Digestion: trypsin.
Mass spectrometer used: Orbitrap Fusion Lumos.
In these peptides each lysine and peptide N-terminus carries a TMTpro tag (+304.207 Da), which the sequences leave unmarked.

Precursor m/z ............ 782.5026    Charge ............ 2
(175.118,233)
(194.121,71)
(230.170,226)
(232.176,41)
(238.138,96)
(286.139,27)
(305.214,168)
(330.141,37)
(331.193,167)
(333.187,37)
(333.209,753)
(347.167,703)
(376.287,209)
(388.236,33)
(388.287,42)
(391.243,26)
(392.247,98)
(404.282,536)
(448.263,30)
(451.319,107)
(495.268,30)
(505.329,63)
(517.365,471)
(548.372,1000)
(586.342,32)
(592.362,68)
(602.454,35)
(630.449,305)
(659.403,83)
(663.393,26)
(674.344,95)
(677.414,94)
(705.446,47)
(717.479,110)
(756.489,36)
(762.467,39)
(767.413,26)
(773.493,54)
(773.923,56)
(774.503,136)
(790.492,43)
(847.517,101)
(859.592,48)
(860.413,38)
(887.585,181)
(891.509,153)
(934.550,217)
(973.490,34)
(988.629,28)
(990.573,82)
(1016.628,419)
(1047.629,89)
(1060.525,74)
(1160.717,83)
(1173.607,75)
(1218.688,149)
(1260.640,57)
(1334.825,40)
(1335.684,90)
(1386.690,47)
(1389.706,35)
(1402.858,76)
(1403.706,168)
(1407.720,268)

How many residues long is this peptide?
9 residues long.

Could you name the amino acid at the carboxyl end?
Lysine, written K.

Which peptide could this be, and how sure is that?
VLISGLEPK
Confidence: near certain, 99%
Could also be: none in contention

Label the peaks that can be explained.
305.214 → tag ion
376.287 → a1
404.282 → b1
451.319 → y1
517.365 → b2
548.372 → y2
602.454 → a3
630.449 → b3
659.403 → y3-H2O
677.414 → y3
717.479 → b4
756.489 → b5-H2O
773.493 → precursor-H2O^2+
774.503 → b5
790.492 → y4
847.517 → y5
859.592 → a6
887.585 → b6
934.550 → y6
988.629 → a7
1016.628 → b7
1047.629 → y7
1160.717 → y8

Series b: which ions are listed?
b1, b2, b3, b4, b5, b6 and b7.

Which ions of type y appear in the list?
y1, y2, y3, y4, y5, y6, y7 and y8.

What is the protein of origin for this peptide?
Tenascin XB (Tnxb, A0A5F8MPH8), residues 3721 to 3729; the same sequence is also encoded elsewhere (other genes: 1).